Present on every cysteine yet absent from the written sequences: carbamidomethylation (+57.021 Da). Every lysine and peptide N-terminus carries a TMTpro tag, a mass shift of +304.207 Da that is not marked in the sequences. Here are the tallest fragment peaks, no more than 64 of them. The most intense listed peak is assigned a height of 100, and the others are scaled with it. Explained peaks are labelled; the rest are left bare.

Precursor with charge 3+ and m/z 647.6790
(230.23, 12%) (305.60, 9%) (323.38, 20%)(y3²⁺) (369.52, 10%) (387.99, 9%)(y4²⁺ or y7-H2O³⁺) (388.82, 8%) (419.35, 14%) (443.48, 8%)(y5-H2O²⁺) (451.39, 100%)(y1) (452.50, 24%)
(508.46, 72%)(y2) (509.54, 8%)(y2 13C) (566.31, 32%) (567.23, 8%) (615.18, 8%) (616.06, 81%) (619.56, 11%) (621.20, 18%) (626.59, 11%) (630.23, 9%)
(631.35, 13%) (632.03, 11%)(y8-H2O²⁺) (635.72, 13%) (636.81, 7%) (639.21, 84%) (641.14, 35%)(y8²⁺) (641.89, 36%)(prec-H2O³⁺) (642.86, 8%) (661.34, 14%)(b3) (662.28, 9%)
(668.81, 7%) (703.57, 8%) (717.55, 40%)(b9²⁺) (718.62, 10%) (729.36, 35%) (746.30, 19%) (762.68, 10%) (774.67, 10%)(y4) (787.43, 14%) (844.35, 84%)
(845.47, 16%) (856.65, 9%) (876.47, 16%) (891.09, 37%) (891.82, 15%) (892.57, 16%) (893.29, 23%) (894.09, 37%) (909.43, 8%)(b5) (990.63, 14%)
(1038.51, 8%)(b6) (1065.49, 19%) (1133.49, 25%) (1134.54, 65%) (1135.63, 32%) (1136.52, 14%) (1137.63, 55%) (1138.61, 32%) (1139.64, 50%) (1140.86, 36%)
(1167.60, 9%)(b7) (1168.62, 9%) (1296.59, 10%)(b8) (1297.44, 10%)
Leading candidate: QLDTFEEEHGK (0.99)
PTMs: only the fixed ones; Species: Homo sapiens

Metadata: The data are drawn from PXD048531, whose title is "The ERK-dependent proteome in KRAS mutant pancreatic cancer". The sample under study is from Homo sapiens. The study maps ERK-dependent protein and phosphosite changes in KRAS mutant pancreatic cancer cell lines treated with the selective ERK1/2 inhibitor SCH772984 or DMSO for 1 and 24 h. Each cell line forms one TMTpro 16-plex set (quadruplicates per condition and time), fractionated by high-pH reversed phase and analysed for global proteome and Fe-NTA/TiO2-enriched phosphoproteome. Experimental condition: material: cultured cells; health: pancreatic ductal adenocarcinoma (KRAS mutant); extract: total peptides (global proteome); multiplexed conditions: SCH772984 1 uM vs vehicle (DMSO), 1 h and 24 h; fraction: 8. The peptides result from digestion with trypsin. MS/MS on Orbitrap Fusion Lumos, fragmentation by CID. Fragment masses are of low resolution, good to about 0.5 m/z.